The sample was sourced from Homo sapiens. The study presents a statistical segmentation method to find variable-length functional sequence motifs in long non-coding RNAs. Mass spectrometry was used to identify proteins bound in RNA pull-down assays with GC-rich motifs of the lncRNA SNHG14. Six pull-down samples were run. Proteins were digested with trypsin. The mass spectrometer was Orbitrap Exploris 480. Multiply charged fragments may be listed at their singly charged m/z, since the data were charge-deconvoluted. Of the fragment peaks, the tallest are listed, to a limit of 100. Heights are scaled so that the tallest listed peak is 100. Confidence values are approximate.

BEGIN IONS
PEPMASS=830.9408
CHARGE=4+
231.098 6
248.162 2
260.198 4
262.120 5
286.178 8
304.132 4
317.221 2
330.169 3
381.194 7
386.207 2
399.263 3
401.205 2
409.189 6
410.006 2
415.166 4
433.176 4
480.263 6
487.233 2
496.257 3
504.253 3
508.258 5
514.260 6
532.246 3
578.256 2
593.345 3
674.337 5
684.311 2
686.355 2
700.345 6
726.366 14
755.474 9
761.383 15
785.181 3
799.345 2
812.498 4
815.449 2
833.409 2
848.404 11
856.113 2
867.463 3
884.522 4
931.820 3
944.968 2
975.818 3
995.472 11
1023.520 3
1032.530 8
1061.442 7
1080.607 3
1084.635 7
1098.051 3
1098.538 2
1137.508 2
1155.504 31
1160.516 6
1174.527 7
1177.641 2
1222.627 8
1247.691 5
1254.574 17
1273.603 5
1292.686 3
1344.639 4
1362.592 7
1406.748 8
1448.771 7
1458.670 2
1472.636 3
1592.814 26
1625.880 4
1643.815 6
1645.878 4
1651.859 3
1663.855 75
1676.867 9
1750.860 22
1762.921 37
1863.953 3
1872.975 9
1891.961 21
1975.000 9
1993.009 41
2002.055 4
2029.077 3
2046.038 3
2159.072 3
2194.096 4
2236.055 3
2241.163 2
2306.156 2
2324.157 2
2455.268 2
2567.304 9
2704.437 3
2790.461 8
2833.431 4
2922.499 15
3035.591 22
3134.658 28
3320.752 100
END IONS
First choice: SVVLMSHLGRPDGVPMPDK[+57.0215]YSLEPVAVELK - medium, 80%; SVVLMSHLGRPDGVPMPD[+57.0215]KYSLEPVAVELK - very low, 5%
The fragments leave the site open.
Source protein: Phosphoglycerate kinase 1 (PGK1, P00558); Organism: Homo sapiens; Neutral mass: 3319.734 Da
Peaks accounted for under the best match:
y2	260.198
b3	286.178
int(SLE)	330.169
b4	399.263
y7	755.474
int(PDK[+57.0215]YSL)	761.383
b23^3	856.113
y8	884.522
b18^2	944.968
b10	1080.607
y10	1084.635
b11	1177.641
y11	1247.691
b12	1292.686
b14	1448.771
b16	1676.867
y16	1872.975
y18	2029.077
y20	2241.163
b21-H2O	2306.156
b21	2324.157
y24	2704.437
b26	2833.431
y26	2922.499
y27	3035.591
y28	3134.658
prec	3320.752